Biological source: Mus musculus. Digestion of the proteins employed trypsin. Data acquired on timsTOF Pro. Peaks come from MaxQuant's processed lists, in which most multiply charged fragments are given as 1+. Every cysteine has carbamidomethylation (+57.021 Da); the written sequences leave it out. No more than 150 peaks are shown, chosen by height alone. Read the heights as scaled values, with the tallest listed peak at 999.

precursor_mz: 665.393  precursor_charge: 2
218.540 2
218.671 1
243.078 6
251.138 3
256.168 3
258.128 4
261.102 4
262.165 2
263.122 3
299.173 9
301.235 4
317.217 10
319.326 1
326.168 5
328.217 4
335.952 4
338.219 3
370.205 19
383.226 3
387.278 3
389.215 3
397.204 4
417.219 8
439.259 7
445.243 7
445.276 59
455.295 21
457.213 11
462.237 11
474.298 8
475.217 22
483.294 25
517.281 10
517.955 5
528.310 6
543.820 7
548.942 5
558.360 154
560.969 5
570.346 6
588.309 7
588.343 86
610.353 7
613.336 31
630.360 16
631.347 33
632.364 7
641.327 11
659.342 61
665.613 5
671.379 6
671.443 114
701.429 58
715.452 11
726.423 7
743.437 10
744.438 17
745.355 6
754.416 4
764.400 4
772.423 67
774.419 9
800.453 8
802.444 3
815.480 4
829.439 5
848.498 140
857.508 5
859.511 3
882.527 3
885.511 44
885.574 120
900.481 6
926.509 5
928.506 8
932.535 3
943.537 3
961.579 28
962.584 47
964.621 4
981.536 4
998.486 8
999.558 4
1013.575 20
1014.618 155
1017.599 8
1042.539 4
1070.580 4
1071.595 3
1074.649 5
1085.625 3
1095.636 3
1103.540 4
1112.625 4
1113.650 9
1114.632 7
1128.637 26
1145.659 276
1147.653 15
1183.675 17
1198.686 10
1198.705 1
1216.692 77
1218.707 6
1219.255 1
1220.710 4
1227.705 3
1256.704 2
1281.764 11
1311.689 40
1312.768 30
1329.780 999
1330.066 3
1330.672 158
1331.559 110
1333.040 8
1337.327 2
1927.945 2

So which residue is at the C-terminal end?
Lysine, K.

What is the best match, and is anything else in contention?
{"LAMEK[+86.0368]IIQVAK": "90%"}

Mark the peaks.
317.217 y3, 445.276 y4, 558.360 y5, 671.443 y6, 885.574 y7, 1014.618 y8, 1145.659 y9, 1216.692 y10, 659.342 b5, 772.423 b6, 885.511 b7, 1013.575 b8, 1183.675 b10, 1128.637 y9-NH3, 1198.686 y10-H2O, 641.327 b5-H2O, 754.416 b6-H2O, 631.347 a5, 1329.780 precursor, 299.173 internal-QVA, 570.346 internal-EK[+86.0368]II, 588.309 internal-MEK[+86.0368]I

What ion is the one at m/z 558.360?
Identity of m/z 558.360: y5 - the last 5 residues (IQVAK), charge 1+.

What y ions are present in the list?
y3, y4, y5, y6, y7, y8, y9 and y10.

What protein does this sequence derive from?
Methylcrotonoyl-CoA carboxylase subunit alpha, mitochondrial (Mccc1, Q99MR8), residues 104 to 114.

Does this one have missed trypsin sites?
There are none.